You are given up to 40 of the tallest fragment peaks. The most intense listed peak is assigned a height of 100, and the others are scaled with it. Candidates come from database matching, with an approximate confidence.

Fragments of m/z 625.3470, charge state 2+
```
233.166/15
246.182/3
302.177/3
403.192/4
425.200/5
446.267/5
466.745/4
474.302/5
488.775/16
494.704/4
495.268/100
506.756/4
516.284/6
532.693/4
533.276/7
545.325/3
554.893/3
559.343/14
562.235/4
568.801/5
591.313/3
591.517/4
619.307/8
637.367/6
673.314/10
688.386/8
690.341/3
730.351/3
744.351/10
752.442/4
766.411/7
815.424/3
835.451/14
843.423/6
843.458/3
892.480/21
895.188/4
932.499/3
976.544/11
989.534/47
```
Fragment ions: 246.182 is y_2, 446.267 is y_4, 559.343 is y_5, 688.386 is y_6, 835.451 is y_7, 892.480 is y_8, 989.534 is y_9, 495.268 is y_9²⁺, 568.801 is y_10²⁺, 233.166 is a_2, 673.314 is internal-PGFEIE
Candidates, best first:
1) LFPGFEIEAVK	very strong
PTMs: none
Molecular formula: C61H92N12O16
Share of listed intensity explained: 62%
Stretches of unproven order: E8-A9, V10-K11

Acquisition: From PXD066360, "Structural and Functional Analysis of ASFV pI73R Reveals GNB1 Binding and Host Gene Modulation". Sample from Sus scrofa domesticus. Recorded for this sample: strain: WSL (wild boar lung cell line); material: cells; genotype: overexpression of ASFV pI73R-GFP. Peptides were produced with trypsin as the protease. These spectra were measured on timsTOF Pro.